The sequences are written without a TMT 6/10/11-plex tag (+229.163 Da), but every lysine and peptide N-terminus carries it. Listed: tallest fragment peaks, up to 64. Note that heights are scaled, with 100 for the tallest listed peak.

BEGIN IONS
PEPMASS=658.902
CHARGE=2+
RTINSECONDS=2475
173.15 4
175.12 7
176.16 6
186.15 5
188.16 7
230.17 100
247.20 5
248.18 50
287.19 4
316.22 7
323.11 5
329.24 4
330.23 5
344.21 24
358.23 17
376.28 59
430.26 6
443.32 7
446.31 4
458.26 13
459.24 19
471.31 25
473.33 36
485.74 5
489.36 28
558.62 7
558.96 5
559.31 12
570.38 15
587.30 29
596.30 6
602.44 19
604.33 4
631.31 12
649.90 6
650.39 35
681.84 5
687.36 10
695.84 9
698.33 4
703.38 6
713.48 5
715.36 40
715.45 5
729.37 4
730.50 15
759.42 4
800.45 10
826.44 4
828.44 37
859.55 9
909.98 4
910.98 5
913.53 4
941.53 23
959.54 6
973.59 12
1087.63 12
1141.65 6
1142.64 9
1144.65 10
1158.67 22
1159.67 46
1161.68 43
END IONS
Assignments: 230.17 [intact tag], 316.22 [a_1], 344.21 [b_1], 376.28 [y_1], 430.26 [a_2], 458.26 [b_2], 489.36 [y_2], 559.31 [a_3], 587.30 [b_3], 602.44 [y_3], 649.90 [prec-H2O^2], 650.39 [prec-NH3^2], 687.36 [a_4], 698.33 [b_4-NH3], 713.48 [y_4-NH3], 715.36 [b_4], 730.50 [y_4], 800.45 [a_5], 828.44 [b_5], 859.55 [y_5], 913.53 [a_6], 941.53 [b_6], 973.59 [y_6]
Call: NNEQLLK (99%)
Elemental formula: C52[13C]8H103N13[15N]2O17 | Calculated monoisotopic mass: 1315.7865 Da | Bond coverage: 6 of 6 | Organism: Drosophila melanogaster

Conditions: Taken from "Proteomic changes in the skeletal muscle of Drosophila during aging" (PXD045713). The sample derives from Drosophila melanogaster. Sample details: run type: fraction series; strain: w1118; material: thorax (skeletal muscle), male; mixed conditions: age 1 week and 8 weeks; fraction: 15. The protein sample was treated with trypsin for digestion. MS2 spectra: HCD, acquired on Orbitrap Fusion.